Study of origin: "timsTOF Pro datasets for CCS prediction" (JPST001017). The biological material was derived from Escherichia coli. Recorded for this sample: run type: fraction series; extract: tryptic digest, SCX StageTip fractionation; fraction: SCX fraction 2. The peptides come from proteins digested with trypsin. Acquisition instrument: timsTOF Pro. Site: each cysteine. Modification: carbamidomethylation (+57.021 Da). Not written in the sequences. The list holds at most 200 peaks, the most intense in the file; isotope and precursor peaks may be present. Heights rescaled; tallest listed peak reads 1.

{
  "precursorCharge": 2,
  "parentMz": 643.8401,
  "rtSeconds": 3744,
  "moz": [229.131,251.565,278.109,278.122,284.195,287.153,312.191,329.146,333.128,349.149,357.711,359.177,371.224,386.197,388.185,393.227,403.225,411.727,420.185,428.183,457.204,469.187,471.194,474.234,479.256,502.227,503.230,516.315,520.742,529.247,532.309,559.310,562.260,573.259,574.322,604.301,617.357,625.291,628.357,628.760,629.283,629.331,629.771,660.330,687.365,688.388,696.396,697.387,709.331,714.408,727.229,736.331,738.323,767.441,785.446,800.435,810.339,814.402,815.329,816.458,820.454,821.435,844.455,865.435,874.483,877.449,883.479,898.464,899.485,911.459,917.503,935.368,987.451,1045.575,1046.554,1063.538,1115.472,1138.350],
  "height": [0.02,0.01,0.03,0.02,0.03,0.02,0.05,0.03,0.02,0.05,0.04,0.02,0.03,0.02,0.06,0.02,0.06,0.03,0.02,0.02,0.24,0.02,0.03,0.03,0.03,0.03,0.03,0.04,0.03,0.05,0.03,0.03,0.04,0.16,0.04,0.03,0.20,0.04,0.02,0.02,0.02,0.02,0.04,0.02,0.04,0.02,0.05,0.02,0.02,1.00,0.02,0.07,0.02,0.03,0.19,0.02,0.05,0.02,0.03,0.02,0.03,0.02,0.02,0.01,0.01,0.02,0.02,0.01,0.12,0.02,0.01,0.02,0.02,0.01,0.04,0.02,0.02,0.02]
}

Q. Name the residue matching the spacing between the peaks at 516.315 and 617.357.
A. Between the peaks lies a gap of 101.042, matching threonine (T), for which the residue mass is 101.048.

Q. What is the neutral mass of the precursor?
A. The m/z less the proton mass (1.00728), all multiplied by 2, is 1285.666 Da.

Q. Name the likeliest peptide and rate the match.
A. (-17.03)-QLYNAPTIVER [secure, 99%]

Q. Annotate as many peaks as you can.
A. [(714.408, "y_6"), (617.357, "y_5"), (785.446, "y_7"), (573.259, "b_5"), (899.485, "y_8"), (403.225, "y_3"), (388.185, "b_3"), (349.149, "int. YNA"), (312.191, "int. PTI"), (696.396, "y_6-H2O"), (516.315, "y_4"), (357.711, "y_6^2"), (767.441, "y_7-H2O"), (278.109, "int. YN"), (502.227, "b_4"), (474.234, "a_4"), (393.227, "y_7^2"), (386.197, "y_3-NH3"), (697.387, "y_6-NH3")]

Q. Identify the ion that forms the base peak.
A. The peak at m/z 714.408 is assigned to y_6, which represents the last 6 residues (PTIVER), charge 1+.

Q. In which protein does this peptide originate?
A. CTP synthase (pyrG, P0A7E7), residues 456 to 466.

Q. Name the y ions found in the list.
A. y3, y4, y5, y6, y7 and y8.

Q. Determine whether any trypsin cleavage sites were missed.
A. No.